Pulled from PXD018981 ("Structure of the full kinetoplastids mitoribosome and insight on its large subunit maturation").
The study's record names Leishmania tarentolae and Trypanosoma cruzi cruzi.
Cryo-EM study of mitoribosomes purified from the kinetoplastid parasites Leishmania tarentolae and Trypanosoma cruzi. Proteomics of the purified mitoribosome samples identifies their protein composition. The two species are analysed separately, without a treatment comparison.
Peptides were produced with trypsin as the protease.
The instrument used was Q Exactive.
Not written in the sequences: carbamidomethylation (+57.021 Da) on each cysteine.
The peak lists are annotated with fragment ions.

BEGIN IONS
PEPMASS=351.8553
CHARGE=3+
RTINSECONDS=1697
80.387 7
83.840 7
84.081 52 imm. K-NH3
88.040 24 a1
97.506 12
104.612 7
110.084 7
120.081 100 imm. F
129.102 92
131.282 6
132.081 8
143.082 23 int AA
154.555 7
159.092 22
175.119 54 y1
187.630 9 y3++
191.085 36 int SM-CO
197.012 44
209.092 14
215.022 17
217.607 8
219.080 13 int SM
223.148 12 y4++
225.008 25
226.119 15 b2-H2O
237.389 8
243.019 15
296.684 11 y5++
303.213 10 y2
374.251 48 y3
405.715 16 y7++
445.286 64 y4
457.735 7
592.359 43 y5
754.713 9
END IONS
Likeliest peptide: DKSMFAAKR
Confidence: 0.98
Alternatives: none found
PTMs: none
Theoretical neutral mass: 1052.5437 Da
Mass error: +0.4 ppm
Matched intensity: 62%
Measured neutral mass: 1052.544 Da